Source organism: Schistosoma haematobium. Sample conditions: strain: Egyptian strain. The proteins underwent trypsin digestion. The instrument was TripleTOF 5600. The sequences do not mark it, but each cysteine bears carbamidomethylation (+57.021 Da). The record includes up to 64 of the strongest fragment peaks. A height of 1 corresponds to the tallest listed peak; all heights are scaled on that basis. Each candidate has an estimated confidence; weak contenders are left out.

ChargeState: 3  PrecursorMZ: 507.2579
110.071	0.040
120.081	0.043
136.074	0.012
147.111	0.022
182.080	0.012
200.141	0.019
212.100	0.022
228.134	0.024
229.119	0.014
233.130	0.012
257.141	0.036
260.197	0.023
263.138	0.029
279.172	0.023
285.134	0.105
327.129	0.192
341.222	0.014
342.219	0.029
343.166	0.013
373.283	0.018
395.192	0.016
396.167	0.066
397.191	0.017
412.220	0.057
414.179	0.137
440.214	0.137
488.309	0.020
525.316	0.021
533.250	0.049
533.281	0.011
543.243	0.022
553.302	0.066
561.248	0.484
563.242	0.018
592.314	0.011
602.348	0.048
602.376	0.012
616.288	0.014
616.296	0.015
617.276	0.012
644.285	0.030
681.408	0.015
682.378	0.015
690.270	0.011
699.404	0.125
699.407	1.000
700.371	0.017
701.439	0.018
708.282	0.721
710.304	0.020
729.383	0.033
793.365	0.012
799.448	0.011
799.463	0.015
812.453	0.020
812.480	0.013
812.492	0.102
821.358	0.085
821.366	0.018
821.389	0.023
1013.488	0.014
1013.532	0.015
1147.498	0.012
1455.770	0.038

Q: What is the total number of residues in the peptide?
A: Residues: 12.

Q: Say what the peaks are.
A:
m/z 110.071: immonium H
m/z 120.081: immonium F
m/z 147.111: y1
m/z 229.119: int DI
m/z 257.141: a2
m/z 260.197: y2
m/z 285.134: b2
m/z 327.129: int PND
m/z 373.283: y3
m/z 396.167: b3-H2O
m/z 414.179: b3
m/z 440.214: int IPND
m/z 488.309: y4
m/z 533.250: a4
m/z 543.243: b4-H2O
m/z 553.302: int PNDII
m/z 561.248: b4
m/z 602.348: y5
m/z 644.285: b5-CH4SO
m/z 682.378: y6-NH3
m/z 690.270: b5-H2O
m/z 699.404: y6
m/z 708.282: b5
m/z 812.492: y7
m/z 821.366: b6
m/z 1147.498: b9

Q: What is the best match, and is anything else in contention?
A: HFEFM(+15.99)IPNDIIK
Posterior probability: 0.99

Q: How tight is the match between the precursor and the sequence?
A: The mass error is -1.5 ppm, as the calculated m/z is 507.2586.

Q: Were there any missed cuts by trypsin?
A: Zero.

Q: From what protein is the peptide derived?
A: C3 and PZP-like, alpha-2-macroglobulin domain containing 8 (A2ML1, A0A6A5D7C2), residues 1323 to 1334 (shared; other genes: 1).

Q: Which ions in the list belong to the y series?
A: y1, y2, y3, y4, y5, y6 and y7.